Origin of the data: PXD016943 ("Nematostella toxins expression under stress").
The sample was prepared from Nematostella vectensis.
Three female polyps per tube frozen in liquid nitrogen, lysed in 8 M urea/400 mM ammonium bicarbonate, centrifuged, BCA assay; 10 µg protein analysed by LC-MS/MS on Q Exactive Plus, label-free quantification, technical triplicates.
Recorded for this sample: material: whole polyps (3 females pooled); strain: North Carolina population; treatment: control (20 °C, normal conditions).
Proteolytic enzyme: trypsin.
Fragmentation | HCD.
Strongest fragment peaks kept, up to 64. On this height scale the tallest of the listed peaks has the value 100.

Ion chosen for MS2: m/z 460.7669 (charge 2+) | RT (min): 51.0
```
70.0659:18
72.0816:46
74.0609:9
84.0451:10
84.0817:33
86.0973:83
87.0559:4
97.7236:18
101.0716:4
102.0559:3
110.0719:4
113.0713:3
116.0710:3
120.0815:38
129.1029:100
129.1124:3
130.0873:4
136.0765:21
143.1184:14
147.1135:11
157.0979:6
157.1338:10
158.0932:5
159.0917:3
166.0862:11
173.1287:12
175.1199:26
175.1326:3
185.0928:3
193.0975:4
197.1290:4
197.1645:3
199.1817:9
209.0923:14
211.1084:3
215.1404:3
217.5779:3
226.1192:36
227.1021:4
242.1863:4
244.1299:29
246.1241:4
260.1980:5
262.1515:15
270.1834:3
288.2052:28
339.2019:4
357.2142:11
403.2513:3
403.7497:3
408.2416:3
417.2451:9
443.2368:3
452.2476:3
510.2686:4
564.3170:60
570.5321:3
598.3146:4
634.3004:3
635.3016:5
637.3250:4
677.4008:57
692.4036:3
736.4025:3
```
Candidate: DKIFEIR
Probability correct: 0.99
Modified residues: none
Chemical formula: C42H69N11O12
Precursor error: +7.1 ppm
Share of listed intensity explained: 52%
Bonds covered: 6 of 6
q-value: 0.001
Peptide ends: one end was not made by the enzyme
Explained peaks:
mz,ion
84.0451,imm E-H2O
84.0817,imm K-NH3
86.0973,imm L/I
102.0559,imm E
120.0815,imm F
129.1124,imm R
158.0932,y_1-NH3
175.1199,y_1
226.1192,b_2-H2O
227.1021,b_2-NH3
242.1863,int(KI)
244.1299,b_2
288.2052,y_2
339.2019,y_5++
357.2142,b_3
403.2513,y_6++
403.7497,y_6++ isotope
417.2451,y_3
452.2476,prec-NH3++
564.3170,y_4
677.4008,y_5